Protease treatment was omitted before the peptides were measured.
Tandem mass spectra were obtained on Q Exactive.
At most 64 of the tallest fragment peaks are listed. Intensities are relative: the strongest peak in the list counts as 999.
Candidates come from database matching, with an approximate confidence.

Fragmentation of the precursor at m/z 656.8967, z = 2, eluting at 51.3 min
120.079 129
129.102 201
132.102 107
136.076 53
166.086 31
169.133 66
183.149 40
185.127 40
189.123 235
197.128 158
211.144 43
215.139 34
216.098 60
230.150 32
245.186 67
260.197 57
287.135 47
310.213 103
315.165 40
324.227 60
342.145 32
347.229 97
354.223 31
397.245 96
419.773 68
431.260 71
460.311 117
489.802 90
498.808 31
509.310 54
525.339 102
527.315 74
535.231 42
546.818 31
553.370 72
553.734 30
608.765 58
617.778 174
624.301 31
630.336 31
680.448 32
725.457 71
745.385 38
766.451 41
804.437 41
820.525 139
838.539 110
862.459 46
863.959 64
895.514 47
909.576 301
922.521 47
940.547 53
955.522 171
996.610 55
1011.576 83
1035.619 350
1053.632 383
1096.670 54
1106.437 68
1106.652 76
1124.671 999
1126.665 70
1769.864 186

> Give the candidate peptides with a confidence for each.
KTPIIATLASGAVA
Conf.: 99%
Next best: none in contention

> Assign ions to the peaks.
1124.671: b12, 1053.632: b11, 1035.619: b11-18, 909.576: b9, 189.123: y2, 197.128: int TL-18, 820.525: b8-18, 838.539: b8, 489.802: b10-18^2, 1106.652: b12-18, 527.315: b11^2, 553.370: b5, 725.457: b7, 419.773: b8^2, 324.227: int PII, 216.098: int ASG, 996.610: b10, 1096.670: a12, 287.135: int ASGA, 211.144: int PI, 315.165: int SGAV, 183.149: int PI-28, 185.127: int IA, 215.139: int TL, 230.150: b2, 498.808: b10^2, 354.223: b7-18^2

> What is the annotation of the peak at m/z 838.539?
Identity of m/z 838.539: b8 - the first 8 residues (KTPIIATL), charge 1+.

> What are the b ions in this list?
b2, b5, b7, b8, b9, b10, b11 and b12.